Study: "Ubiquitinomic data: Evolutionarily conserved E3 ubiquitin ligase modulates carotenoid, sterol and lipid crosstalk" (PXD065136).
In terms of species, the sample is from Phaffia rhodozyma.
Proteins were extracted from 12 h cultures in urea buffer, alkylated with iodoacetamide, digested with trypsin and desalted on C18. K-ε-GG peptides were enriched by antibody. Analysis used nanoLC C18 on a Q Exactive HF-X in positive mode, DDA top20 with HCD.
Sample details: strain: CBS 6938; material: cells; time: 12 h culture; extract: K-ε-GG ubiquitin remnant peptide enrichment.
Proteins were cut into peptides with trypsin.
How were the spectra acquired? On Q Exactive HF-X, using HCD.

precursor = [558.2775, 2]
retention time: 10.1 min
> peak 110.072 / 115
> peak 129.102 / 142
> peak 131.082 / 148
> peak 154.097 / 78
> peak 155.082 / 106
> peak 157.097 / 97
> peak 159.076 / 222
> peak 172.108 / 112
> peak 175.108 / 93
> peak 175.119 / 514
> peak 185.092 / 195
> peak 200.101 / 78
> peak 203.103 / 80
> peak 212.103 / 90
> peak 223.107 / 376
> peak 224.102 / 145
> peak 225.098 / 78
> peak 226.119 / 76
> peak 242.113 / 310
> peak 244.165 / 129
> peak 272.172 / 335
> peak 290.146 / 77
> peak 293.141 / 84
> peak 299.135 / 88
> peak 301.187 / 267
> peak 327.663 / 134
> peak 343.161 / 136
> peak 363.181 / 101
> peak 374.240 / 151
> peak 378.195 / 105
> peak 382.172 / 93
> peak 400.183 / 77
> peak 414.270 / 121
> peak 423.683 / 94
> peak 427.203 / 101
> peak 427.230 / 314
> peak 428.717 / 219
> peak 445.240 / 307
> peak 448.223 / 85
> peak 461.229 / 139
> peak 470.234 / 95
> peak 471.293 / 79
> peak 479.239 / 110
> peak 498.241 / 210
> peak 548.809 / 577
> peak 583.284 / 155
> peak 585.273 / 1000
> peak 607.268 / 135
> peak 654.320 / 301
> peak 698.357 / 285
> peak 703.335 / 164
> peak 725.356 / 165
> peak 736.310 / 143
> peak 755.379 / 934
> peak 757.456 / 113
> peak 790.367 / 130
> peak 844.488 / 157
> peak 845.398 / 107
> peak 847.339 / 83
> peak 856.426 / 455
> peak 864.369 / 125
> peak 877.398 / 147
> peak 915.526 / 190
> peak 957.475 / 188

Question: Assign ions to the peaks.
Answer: 175.12 = y1, 290.15 = y2, 427.20 = y3, 498.24 = y4, 585.27 = y5, 293.14 = y5²⁺, 698.36 = y6, 755.38 = y7, 378.20 = y7²⁺, 856.43 = y8, 428.72 = y8²⁺, 957.48 = y9, 479.24 = y9²⁺, 159.08 = b2, 470.23 = y9-H2O²⁺, 242.11 = b3-H2O, 343.16 = b4-H2O, 400.18 = b5-H2O, 131.08 = a2, 175.11 = TT-CO internal, 185.09 = TT-H2O internal, 203.10 = TT internal, 110.07 = immonium H

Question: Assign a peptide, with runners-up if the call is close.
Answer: GTTTGISAHDR (very strong, 99%)

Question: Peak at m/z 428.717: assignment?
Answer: Peak m/z 428.717 -> y8²⁺: the last 8 residues (TGISAHDR), charge 2+.

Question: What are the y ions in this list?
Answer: y1, y2, y3, y4, y5, y6, y7, y8 and y9.

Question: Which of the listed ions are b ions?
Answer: b2.

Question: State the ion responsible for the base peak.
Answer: The peak at m/z 585.273 is assigned to y5, which represents the last 5 residues (SAHDR), charge 1+.